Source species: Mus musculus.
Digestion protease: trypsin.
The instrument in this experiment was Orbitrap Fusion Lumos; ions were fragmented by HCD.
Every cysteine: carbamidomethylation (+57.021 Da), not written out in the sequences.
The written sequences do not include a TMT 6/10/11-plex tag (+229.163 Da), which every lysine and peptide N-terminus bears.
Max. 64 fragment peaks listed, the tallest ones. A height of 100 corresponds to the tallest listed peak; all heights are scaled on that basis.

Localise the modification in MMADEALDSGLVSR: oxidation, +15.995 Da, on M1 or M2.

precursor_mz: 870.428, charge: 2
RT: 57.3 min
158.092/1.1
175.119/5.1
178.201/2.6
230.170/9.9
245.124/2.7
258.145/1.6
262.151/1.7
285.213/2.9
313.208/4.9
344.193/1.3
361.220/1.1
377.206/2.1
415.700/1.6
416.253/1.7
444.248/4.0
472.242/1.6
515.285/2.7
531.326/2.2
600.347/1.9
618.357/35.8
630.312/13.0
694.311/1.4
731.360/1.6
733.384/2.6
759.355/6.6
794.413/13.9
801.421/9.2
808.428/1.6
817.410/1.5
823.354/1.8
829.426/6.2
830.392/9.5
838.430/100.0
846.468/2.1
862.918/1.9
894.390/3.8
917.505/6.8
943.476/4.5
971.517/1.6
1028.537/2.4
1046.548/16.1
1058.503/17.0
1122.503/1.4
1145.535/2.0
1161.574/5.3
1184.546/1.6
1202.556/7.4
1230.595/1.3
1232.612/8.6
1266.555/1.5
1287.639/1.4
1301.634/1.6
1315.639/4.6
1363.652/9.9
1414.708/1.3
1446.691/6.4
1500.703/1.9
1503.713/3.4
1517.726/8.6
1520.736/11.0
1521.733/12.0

The modification resides on M1; written in full, M[+15.9949]MADEALDSGLVSR. ion(s): b1 at 377.206 and y13 at 1363.652 | fits: M1 | does not fit: M2.

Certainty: almost certain
Peak identities: 158.09 y1-17, 175.12 y1, 230.17 whole tag, 245.12 y2-17, 258.15 int(SGL), 262.15 y2, 344.19 y3-17, 361.22 y3, 377.21 b1, 444.25 b2-64, 515.29 b3-64, 531.33 y5, 600.35 y6-18, 618.36 y6, 630.31 b4-64, 694.31 b4, 733.38 y7, 759.36 b5-64, 823.35 b5, 830.39 b6-64, 838.43 p-64^2, 846.47 y8, 894.39 b6, 917.51 y9, 943.48 b7-64, 1028.54 y10-18, 1046.55 y10, 1058.50 b8-64, 1122.50 b8, 1145.54 b9-64, 1161.57 y11, 1202.56 b10-64, 1232.61 y12, 1266.56 b10, 1315.64 b11-64, 1363.65 y13, 1414.71 b12-64